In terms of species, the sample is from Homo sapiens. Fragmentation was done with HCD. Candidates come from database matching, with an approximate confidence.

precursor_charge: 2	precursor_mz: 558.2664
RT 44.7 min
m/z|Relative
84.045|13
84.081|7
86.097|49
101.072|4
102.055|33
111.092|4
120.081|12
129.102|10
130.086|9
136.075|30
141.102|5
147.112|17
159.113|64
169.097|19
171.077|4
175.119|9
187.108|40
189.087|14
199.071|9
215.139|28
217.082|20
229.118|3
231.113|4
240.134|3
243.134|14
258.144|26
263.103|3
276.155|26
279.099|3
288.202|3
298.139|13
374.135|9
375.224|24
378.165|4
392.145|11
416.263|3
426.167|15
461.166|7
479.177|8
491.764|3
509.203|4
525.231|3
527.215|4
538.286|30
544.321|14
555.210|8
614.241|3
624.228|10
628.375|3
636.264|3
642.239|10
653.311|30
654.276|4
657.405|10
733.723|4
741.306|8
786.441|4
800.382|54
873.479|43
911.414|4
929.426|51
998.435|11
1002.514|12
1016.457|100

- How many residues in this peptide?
  It contains 9 residues.

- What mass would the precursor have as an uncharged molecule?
  Evaluating 2 × (m/z − 1.00728) gives 1114.518 Da.

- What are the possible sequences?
  #1 VSEFDYVEK, probability 0.99

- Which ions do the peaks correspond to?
  84.045 -> imm(E-H2O), 84.081 -> imm(K-NH3), 102.055 -> imm(E), 120.081 -> imm(F), 129.102 -> y1-H2O, 130.086 -> y1-NH3, 136.075 -> imm(Y), 147.112 -> y1, 159.113 -> a2, 169.097 -> b2-H2O, 187.108 -> b2, 189.087 -> internal SE-CO, 199.071 -> internal SE-H2O, 217.082 -> internal SE, 229.118 -> internal VE, 258.144 -> y2-H2O, 263.103 -> internal FD, 276.155 -> y2, 279.099 -> internal DY, 298.139 -> b3-H2O, 374.135 -> internal EFD-H2O, 375.224 -> y3, 378.165 -> internal DYV, 392.145 -> internal EFD, 426.167 -> internal FDY, 479.177 -> internal SEFD, 525.231 -> internal FDYV, 538.286 -> y4, 555.210 -> internal EFDY, 653.311 -> y5, 741.306 -> b6, 800.382 -> y6, 911.414 -> y7-H2O, 929.426 -> y7, 1016.457 -> y8

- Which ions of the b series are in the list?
  b2 and b6.